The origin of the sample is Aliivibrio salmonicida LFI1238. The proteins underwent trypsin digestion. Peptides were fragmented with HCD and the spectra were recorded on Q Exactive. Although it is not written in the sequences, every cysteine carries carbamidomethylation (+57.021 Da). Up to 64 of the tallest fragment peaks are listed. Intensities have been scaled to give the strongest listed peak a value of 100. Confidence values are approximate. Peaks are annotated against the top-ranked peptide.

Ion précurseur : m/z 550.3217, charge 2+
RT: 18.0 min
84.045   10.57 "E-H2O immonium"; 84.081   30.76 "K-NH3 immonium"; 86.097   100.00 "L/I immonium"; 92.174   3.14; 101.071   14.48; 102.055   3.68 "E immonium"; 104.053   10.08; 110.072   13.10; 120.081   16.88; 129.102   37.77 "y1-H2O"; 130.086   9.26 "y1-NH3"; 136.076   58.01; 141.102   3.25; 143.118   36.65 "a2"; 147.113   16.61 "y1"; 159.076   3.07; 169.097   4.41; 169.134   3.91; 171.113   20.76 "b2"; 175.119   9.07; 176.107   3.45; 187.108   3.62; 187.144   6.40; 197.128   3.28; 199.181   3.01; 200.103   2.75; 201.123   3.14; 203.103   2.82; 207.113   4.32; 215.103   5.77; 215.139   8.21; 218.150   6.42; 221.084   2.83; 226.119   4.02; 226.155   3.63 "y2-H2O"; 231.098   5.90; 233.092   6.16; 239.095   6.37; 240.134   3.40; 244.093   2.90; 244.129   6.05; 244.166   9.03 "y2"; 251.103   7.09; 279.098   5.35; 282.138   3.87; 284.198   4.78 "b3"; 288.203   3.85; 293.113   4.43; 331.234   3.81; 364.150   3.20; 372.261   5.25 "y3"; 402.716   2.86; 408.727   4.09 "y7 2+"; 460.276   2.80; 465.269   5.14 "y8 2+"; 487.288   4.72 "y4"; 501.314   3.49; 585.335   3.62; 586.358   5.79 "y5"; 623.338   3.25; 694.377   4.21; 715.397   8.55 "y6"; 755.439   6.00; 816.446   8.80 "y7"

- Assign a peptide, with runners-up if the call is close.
  * GLLTEVDKPK (almost certain)
Probable co-eluting peptide: YDQAYEIAK (2+, m/z 550.77): 218.150 [y2]; 279.098 [b2]; 331.234 [y3]; 460.276 [y4]; 623.338 [y5]; 694.377 [y6]